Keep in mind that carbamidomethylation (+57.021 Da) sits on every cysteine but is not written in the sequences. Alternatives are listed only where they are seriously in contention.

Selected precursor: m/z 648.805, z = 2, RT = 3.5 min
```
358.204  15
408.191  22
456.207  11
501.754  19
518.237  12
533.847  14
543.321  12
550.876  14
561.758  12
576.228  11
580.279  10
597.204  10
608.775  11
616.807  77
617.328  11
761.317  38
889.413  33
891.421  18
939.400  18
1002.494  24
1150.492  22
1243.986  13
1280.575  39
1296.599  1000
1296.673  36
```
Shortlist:
* M(ox)FIKNECPNK 90%
Modifications: oxidation on M1
Elemental formula: C55H89N15O17S2
Calculated mass: 1295.6002 Da
Share of listed intensity explained: 85%
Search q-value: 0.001
Peak assignments: 358.204 y3 | 408.191 b3 | 501.754 y8^2 | 518.237 y4 | 616.807 precursor-64^2 | 761.317 y6 | 889.413 y7 | 939.400 b7 | 1002.494 y8 | 1150.492 b9 | 1296.599 precursor

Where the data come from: Enzyme used for proteolysis: trypsin. The measurements used timsTOF Pro as the mass spectrometer and CID for fragmentation.